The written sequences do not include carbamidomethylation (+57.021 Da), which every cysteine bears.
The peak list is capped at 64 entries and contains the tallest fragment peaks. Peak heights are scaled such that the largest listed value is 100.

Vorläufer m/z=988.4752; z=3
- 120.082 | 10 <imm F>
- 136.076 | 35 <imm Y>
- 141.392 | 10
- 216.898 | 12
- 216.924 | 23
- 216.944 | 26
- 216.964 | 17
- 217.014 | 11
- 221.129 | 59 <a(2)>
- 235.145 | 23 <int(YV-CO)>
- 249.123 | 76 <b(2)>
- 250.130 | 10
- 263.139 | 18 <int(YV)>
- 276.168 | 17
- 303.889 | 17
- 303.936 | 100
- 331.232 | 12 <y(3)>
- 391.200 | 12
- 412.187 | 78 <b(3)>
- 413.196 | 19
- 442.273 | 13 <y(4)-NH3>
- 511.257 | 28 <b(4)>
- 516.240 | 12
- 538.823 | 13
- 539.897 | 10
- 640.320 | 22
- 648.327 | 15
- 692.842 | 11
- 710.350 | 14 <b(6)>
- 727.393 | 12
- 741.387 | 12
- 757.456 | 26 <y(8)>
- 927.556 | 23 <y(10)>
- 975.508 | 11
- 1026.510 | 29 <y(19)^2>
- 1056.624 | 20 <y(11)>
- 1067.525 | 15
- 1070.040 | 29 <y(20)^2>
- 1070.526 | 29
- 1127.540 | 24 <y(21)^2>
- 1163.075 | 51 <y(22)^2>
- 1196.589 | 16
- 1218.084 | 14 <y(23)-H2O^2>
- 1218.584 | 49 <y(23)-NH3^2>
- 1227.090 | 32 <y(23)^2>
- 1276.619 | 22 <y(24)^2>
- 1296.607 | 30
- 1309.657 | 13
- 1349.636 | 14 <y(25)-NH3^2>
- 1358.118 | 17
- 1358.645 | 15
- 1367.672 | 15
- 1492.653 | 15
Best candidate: TFYVQADSPEDMHSWIEGIGAAVQALK
Confidence in the match: probable
Mods: none
Mass error: -4.5 ppm
Share of listed intensity explained: 56%
Cleavages seen: 11 of 26
Taxon: Mus musculus
Order taken from the database: T1-F2, P9-I16, G18-I19, G20-Q24, A25-K27

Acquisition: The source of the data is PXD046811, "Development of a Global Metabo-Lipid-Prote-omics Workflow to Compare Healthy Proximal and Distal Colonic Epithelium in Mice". Material from Mus musculus was analysed. The sample: genotype: wild type; health: healthy. The digestion used trypsin. MS instrument: Q Exactive HF-X | fragmentation: HCD.